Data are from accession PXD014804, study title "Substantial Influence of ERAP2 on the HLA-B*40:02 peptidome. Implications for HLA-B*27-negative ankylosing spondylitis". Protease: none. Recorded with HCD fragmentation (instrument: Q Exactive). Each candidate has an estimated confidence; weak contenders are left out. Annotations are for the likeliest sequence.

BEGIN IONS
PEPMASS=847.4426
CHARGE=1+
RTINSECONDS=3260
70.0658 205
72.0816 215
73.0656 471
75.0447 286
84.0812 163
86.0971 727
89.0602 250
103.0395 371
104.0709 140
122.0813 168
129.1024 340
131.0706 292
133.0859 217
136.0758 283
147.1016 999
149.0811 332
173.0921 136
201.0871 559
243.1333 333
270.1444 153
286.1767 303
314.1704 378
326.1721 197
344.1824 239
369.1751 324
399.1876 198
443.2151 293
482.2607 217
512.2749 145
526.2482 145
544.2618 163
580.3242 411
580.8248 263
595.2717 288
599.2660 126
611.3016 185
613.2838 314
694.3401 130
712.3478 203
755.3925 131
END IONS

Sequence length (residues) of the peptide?
Its length is 8 residues.

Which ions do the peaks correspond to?
201.09 b2+
314.17 b3+
443.22 b4+
544.26 b5+
526.25 b5-H2O+
613.28 b6-H2O+
712.35 b7-H2O+
173.09 a2+
286.18 a3+
326.17 internal IET-H2O
344.18 internal IET
72.08 imm V
86.10 imm L/I

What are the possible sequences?
AEIETSVV
Estimated confidence: 0.99